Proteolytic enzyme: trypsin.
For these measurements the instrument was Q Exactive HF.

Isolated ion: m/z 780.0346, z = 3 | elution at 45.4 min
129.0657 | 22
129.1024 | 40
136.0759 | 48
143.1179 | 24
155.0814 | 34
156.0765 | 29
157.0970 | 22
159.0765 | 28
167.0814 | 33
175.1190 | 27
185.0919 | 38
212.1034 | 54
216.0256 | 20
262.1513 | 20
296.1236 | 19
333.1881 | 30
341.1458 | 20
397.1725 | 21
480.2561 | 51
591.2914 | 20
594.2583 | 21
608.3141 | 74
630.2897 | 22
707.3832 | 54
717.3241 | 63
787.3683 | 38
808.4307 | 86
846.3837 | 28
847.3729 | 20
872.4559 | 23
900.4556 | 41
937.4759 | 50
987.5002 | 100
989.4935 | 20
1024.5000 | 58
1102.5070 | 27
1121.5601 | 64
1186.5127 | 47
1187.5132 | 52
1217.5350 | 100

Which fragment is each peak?
* 175.1190 = y1
* 262.1513 = y2
* 333.1881 = y3
* 480.2561 = y4
* 608.3141 = y5
* 707.3832 = y6
* 808.4307 = y7
* 937.4759 = y8
* 1024.5000 = y9
* 1121.5601 = y10
* 129.0657 = b2
* 787.3683 = b9
* 900.4556 = b10
* 1102.5070 = b12
* 1217.5350 = b13
* 591.2914 = y5-NH3
* 872.4559 = a10
* 157.0970 = internal PS-CO
* 159.0765 = internal GT
* 167.0814 = internal PS-H2O
* 185.0919 = internal PS

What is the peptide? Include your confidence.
{"AGAGTSRDALSDDPSETVQFASR": "secure"}

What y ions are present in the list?
y1, y2, y3, y4, y5, y6, y7, y8, y9 and y10.